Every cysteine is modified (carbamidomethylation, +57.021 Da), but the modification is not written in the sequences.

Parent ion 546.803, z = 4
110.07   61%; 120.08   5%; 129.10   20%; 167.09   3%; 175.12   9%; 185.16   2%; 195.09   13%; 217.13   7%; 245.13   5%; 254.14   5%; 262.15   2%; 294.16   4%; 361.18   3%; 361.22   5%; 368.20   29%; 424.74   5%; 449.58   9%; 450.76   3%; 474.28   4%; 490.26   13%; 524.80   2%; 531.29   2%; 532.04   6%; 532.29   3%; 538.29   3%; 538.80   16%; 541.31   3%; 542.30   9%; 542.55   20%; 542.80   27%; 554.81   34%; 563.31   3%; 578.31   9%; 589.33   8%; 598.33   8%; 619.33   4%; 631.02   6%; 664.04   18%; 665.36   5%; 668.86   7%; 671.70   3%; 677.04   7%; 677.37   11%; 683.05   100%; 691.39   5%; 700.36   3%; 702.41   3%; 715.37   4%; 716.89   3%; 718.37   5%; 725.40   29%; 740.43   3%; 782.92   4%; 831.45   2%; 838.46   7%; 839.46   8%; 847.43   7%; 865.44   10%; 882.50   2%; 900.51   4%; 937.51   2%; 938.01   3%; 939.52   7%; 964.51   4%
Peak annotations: y1 +R 175.12, y2 +S 262.15, y5 +GMK 578.31, y6 +I 691.39, y7 +F 838.46, y9 2+ +NR 554.81, y10 2+ +E 619.33, y11 2+ +V 668.86, y12 2+ +I 725.40, y13 2+ +D 782.92, y14 2+ +I 839.46, y16 3+ +GR 631.02, y17 3+ +V 664.04, y18 3+ +G 683.05, b2 +HG 195.09, b3 +V 294.16, b5 2+ +GR 254.14, b7 2+ +ID 368.20, b8 2+ +I 424.74, b9 2+ +V 474.28, b10 2+ +E 538.80, b12 3+ +NR 449.58, y12-NH3 2+ 716.89, y16-NH3 2+ 937.51, b7-NH3 718.37, b8-NH3 831.45, b12-NH3 2+ 665.36, a2 167.09, parent-H2O 4+ 542.30, parent-NH3 4+ 542.55, immonium H 110.07, immonium F 120.08, parent-NH3 4+ M+1 542.80, y16-NH3 2+ M+1 938.01
Ranking:
1. HGVGRIDIVENRFIGMKSR, 0.99
Modified residues: none
Monoisotopic mass: 2183.1746 Da
Explained intensity: 74%
Bond coverage: 14 of 18

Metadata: The biological material was derived from Homo sapiens. Cleaved with trypsin. The experiment used HCD for fragmentation.